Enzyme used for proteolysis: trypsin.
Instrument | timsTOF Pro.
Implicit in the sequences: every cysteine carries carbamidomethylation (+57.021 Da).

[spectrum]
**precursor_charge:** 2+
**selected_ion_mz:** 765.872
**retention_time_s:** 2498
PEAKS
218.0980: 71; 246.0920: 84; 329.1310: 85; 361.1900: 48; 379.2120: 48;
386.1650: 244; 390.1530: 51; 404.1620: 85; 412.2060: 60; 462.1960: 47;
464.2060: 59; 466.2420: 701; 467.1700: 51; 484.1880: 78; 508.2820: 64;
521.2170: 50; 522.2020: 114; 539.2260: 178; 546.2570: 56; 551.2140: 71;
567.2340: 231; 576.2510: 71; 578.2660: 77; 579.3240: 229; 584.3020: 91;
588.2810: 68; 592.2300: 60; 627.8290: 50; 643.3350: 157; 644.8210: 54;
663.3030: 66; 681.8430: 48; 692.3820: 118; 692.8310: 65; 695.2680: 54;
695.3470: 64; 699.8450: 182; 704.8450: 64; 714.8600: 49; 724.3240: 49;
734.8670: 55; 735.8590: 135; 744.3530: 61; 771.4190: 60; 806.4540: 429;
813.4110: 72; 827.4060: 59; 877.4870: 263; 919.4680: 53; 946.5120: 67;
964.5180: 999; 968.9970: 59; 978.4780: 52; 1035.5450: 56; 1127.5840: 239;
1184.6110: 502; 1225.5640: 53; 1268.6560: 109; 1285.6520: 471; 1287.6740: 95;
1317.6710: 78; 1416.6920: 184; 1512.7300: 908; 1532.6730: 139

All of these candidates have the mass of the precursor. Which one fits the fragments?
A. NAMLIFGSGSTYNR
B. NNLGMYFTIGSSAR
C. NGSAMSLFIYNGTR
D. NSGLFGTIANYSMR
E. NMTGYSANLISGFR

E, i.e. NMTGYSANLISGFR.

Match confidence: 99%
Peak assignments: a2 (218.10), b2 (246.09), b3-H2O (329.13), y3 (379.21), b4 (404.16), y4 (466.24), a5 (539.23), b5 (567.23), y5 (579.32), y11-NH3²⁺ (584.30), y12²⁺ (643.34), y13-H2O²⁺ (699.85), y7 (806.45), y8 (877.49), y9-H2O (946.51), y9 (964.52), y10 (1127.58), y11 (1184.61), y12 (1285.65), y13 (1416.69)